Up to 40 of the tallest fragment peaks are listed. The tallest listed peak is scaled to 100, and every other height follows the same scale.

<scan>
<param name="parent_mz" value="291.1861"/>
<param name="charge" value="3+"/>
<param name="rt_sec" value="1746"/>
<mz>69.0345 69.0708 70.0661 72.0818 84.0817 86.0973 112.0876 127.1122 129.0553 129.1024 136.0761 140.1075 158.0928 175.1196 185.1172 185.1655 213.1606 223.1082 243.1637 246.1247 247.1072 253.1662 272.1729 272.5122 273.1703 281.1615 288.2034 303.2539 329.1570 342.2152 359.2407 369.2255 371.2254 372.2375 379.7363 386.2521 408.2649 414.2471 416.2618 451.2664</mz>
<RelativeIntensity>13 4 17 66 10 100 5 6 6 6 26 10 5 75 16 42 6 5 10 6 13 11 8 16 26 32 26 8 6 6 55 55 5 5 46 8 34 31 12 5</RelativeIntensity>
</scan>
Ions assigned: 175.12 -> y(1) +R; 359.24 -> y(2) +K(+56.03); 379.74 -> y(6)²⁺; 414.25 -> b(4); 158.09 -> y(1)-NH3; 342.22 -> y(2)-NH3; 371.23 -> y(6)-NH3²⁺; 253.17 -> b(2)-NH3; 386.25 -> a(4); 72.08 -> imm. V; 86.10 -> imm. L/I; 112.09 -> imm. R-NH3
Matches:
  IRSGVK(+56.03)R [0.90]
PTMs: propionylation on K6
Molecular formula: C37H70N14O10
Calculated monoisotopic mass: 870.5399 Da
Precursor mass error: -4.0 ppm
Source protein: Flap endonuclease 1 (FEN1, P39748)
Position in protein: 321-327
Neutral mass: 870.536 Da
Order taken from the database: R2-G4

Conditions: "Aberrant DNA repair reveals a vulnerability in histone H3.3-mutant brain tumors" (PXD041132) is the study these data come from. This sample is of Homo sapiens origin. Recorded for this sample: strain: U2OS; material: cells (histone gel bands from total extract). Peptides were generated by digestion with trypsin. Measured on Q Exactive HF (HCD).